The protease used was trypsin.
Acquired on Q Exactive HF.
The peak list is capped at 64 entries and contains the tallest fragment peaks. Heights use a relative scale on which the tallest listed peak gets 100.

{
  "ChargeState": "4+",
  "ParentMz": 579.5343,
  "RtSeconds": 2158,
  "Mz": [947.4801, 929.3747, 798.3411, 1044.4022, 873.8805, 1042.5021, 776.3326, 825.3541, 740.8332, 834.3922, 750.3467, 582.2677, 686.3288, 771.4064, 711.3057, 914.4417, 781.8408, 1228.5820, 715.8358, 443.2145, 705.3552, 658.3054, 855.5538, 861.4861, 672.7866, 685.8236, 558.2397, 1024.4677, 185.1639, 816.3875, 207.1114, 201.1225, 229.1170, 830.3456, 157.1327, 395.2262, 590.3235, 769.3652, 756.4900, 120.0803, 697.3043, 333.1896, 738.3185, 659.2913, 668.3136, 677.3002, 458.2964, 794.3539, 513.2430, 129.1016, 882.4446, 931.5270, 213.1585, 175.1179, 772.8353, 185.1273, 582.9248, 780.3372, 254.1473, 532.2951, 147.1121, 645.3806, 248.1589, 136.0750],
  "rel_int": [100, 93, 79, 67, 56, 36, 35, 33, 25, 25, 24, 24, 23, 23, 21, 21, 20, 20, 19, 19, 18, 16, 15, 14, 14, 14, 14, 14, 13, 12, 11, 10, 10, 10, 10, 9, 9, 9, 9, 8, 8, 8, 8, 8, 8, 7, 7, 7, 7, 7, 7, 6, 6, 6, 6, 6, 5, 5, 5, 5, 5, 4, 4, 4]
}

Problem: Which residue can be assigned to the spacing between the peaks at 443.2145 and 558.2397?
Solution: Observed difference: 115.0252. Matching residue: aspartate (D). Residue mass: 115.0269.

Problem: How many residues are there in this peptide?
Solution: Peptide length = 20 residues.

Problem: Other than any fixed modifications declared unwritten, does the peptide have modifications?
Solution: Yes. On the peptide: carbamidomethylation on C10.

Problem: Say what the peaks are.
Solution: y1 +R (175.1179) | y3 +HM (443.2145) | y4 +D (558.2397) | y5 +K (686.3288) | y7 +DL (914.4417) | y8 +Q (1042.5021) | y9 +W (1228.5820) | y10^2+ +S (658.3054) | y11^2+ +C[Carbamidomethyl] (738.3185) | y12^2+ +S (781.8408) | y13^2+ +S (825.3541) | y14^2+ +P (873.8805) | y14^3+ (582.9248) | b2 +AI (185.1273) | y5-18 (668.3136) | y8-17^2+ (513.2430) | y12-18^2+ (772.8353) | a2 (157.1327)

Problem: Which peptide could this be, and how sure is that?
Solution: AIITGLPSSC[Carbamidomethyl]SWQDLKDHMR - confident